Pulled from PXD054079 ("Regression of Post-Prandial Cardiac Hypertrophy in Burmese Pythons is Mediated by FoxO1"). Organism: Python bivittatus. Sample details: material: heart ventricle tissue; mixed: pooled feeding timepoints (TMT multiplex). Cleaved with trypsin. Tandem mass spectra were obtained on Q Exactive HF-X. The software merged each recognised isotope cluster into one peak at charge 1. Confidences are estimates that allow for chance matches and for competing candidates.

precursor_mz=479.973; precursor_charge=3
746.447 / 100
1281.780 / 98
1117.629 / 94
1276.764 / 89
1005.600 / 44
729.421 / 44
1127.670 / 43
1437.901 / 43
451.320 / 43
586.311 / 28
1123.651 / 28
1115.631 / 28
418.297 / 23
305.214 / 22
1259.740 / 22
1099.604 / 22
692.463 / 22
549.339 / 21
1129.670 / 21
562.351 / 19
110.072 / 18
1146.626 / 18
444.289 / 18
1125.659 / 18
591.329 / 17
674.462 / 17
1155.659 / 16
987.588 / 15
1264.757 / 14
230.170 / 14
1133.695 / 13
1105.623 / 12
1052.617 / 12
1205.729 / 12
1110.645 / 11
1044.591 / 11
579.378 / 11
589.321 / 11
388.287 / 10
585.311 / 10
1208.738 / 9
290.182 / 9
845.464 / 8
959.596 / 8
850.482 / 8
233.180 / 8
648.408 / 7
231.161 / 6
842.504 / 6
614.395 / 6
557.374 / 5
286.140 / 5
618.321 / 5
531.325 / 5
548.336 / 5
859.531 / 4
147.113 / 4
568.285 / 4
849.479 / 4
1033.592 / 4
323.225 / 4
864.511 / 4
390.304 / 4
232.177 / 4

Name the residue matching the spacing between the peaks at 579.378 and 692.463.
Delta = 113.085; match: leucine or isoleucine (L/I) (residue mass 113.084).

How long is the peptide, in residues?
It has 7 residues.

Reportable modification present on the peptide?
Yes. Modification entry: a TMTpro tag on the N-terminus and a TMTpro tag on K7.

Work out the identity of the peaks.
231.161  b1(2+)
286.140  int(IGD)
305.214  tag ion
451.320  y1
557.374  b2-NH3
562.351  y2-NH3
579.378  y2
614.395  b3-NH3
692.463  y3
729.421  b4-NH3
746.447  b4
842.504  b5-NH3
859.531  b5
864.511  y5
959.596  a6
987.588  b6
1437.901  prec

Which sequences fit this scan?
[TMTpro]-RIGDLQK[TMTpro] 99%

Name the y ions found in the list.
y1, y2, y3 and y5.

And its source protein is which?
Filamin-C (FLNC, A0A9F5IMK9), residues 59 to 65.

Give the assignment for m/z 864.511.
The ion y5 accounts for m/z 864.511: the last 5 residues (GDLQK), charge 1+.